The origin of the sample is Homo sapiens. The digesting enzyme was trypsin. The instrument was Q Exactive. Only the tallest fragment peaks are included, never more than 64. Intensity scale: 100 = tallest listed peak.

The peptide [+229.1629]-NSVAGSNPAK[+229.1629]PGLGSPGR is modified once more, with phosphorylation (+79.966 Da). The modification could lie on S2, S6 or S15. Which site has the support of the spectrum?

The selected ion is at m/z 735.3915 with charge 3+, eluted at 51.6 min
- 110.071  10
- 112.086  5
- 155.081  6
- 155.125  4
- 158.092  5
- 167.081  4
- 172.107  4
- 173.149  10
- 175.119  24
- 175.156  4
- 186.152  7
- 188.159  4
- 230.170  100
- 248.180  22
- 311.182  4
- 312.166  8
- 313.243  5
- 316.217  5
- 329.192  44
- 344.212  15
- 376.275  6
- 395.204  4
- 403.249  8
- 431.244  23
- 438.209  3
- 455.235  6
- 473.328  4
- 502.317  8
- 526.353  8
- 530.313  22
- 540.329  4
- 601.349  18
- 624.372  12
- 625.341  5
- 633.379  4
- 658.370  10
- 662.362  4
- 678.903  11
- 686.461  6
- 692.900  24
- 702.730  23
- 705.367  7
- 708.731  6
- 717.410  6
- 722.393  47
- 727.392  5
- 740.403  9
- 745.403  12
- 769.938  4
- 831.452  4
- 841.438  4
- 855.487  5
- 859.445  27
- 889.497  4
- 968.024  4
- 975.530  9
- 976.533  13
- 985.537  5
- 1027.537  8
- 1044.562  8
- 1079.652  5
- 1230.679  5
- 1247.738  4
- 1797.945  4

The modified site is S15, giving [+229.1629]-NSVAGSNPAK[+229.1629]PGLGS[+79.9663]PGR. When tested against b10 2+ at 692.900, b6 at 745.403 and b7 at 859.445, the placement at S15 holds and the placement at S6 does not. Looking at b2 at 431.244, b10 2+ at 692.900 and b7 at 859.445, the match is with S15, not with S2.

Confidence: 99%
Matched peaks:
175.12 → y1
329.19 → y3
344.21 → b1
431.24 → b2
530.31 → b3
601.35 → b4
658.37 → b5
745.40 → b6
859.45 → b7
1027.54 → b9
692.90 → b10 2+
769.94 → b12 2+
158.09 → y1-NH3
311.18 → y3-H2O
312.17 → y3-NH3
455.24 → y5-H3PO4
625.34 → y7-H3PO4
722.39 → y8-H3PO4
1079.65 → y9-H3PO4
540.33 → y9-H3PO4 2+
1247.74 → y11-H3PO4
624.37 → y11-H3PO4 2+
727.39 → b6-H2O
841.44 → b7-H2O
889.50 → b15-H3PO4 2+
316.22 → a1
403.25 → a2
502.32 → a3
717.41 → a6
831.45 → a7
702.73 → prec-H3PO4 3+
155.08 → internal-PG
526.35 → internal-PAK[+229.1629]
112.09 → imm(R-NH3)
230.17 → cleaved tag